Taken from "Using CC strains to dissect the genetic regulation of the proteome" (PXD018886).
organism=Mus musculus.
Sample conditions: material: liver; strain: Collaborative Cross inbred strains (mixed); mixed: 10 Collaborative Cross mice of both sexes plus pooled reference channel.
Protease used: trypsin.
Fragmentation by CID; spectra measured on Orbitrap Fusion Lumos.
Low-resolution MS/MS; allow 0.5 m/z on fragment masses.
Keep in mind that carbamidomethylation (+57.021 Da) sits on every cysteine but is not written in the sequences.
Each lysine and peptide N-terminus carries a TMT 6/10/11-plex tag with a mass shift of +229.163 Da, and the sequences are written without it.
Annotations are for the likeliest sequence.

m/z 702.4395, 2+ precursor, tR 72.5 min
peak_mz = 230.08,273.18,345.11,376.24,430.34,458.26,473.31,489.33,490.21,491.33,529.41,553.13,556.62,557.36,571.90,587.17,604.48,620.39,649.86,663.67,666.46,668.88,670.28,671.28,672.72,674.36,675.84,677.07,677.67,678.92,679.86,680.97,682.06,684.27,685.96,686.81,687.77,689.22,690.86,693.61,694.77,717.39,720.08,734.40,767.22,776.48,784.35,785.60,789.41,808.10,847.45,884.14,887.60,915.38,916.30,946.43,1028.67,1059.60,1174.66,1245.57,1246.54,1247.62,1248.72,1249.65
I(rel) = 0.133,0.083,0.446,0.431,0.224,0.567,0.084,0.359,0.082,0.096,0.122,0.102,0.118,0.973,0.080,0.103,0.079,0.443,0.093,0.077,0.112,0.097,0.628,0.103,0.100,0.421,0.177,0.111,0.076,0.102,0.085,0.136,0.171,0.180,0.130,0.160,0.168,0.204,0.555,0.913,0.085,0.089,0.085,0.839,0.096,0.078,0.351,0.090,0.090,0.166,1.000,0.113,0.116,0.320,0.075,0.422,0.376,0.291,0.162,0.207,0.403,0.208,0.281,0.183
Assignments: y1 +K 376.24, y2 +L 489.33, y3 +M 620.39, y4 +N 734.40, y5 +I 847.45, y6 +V 946.43, y7 +L 1059.60, b1 +D 345.11, b2 +L 458.26, b3 +V 557.36, b4 +I 670.28, b5 +N 784.35, b6 +M 915.38, b7 +L 1028.67, y4-NH3 717.39, a2 430.34, a3 529.41, prec-H2O^2 693.61, y2 M+1 490.21, b4 M+1 671.28, b6 M+1 916.30
Ranking:
1. DLVINMLK (prob. 99%)
Molecular formula: C58[13C]8H116N12[15N]2O16S
Cleavage: one end was not made by the enzyme
Residues whose order the peaks leave open: none